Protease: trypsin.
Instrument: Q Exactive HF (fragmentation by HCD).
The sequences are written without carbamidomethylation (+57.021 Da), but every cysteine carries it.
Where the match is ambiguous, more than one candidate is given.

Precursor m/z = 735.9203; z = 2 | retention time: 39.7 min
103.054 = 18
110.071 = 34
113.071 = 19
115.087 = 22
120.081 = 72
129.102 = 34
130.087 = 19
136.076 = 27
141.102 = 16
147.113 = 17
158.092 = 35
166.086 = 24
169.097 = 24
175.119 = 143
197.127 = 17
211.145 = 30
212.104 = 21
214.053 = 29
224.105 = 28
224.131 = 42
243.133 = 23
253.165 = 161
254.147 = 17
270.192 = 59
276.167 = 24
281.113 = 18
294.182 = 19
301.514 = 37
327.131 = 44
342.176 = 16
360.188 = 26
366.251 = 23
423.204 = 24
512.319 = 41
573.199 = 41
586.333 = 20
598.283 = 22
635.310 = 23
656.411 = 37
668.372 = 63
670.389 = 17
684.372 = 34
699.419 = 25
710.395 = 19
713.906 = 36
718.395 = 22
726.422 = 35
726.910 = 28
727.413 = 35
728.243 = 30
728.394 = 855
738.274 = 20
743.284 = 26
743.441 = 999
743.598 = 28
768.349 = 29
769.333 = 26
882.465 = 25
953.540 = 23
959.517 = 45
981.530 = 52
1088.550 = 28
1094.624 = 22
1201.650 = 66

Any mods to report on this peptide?
The answer is no.

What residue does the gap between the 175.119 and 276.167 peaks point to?
The gap equals 101.048 and corresponds to threonine (T), which has a residue mass of 101.048.

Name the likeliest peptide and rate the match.
1) LRLETDPGVLTTR (confidence 99%)

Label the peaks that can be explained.
158.092 y(1)-17; 175.119 y(1); 243.133 internal LE; 253.165 b(2)-17; 270.192 b(2); 276.167 y(2); 360.188 y(3)-17; 366.251 b(3)-17; 512.319 b(4); 726.422 y(7)-17; 726.910 precursor-18^2; 727.413 precursor-18^2 M+1; 728.394 b(6); 743.441 y(7); 882.465 b(8); 953.540 a(9); 959.517 y(9); 981.530 b(9); 1088.550 y(10); 1094.624 b(10); 1201.650 y(11)

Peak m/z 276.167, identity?
Ion y(2) is the peak at m/z 276.167: the last 2 residues (TR), charge 1+.

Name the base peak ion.
m/z 743.441: y(7), the last 7 residues (PGVLTTR), charge 1+.

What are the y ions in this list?
y1, y2, y7, y9, y10 and y11.

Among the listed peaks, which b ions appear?
b2, b4, b6, b8, b9 and b10.